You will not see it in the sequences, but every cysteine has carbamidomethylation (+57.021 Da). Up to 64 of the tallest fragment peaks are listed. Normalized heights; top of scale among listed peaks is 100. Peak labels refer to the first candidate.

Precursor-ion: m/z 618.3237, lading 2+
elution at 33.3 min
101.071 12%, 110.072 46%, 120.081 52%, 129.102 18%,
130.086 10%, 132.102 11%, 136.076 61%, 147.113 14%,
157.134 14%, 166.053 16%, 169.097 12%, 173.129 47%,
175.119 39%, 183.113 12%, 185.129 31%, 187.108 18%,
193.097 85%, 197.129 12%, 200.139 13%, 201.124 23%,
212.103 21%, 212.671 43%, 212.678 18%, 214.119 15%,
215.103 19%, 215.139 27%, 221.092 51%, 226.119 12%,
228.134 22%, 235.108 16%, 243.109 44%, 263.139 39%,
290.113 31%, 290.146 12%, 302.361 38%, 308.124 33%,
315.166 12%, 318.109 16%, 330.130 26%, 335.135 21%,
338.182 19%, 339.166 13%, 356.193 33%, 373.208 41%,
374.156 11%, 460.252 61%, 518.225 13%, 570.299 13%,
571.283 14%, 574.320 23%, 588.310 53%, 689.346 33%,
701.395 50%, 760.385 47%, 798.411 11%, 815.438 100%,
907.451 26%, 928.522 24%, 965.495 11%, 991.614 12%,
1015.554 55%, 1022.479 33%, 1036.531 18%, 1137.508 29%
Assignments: 175.119 (y1 +R); 290.146 (y2 +D); 460.252 (y4 +GL); 588.310 (y5 +Q); 701.395 (y6 +L); 815.438 (y7 +N); 928.522 (y8 +L); 1015.554 (y9 +S); 221.092 (b2 +GY); 308.124 (b3 +S); 570.299 (y5-H2O); 571.283 (y5-NH3); 798.411 (y7-NH3); 290.113 (b3-H2O); 518.225 (b5-NH3); 193.097 (a2); 315.166 (int(SLN)); 356.193 (int(NLQ)); 101.071 (immonium Q); 136.076 (immonium Y)
Peptide: GYSLNLQGLDR [99%]
Modified residues: none; Elemental formula: C53H86N16O18; Calculated monoisotopic mass: 1234.6306 Da; Error: +1.8 ppm; Share of listed intensity explained: 42%; Cleavages seen: 8 of 10; Order not shown by the fragments: G1-Y2, G8-L9

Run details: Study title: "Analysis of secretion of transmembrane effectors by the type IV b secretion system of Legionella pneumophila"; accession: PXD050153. This one is from Legionella pneumophila. Digestion enzyme: trypsin. The instrument in this experiment was Q Exactive; ions were fragmented by HCD.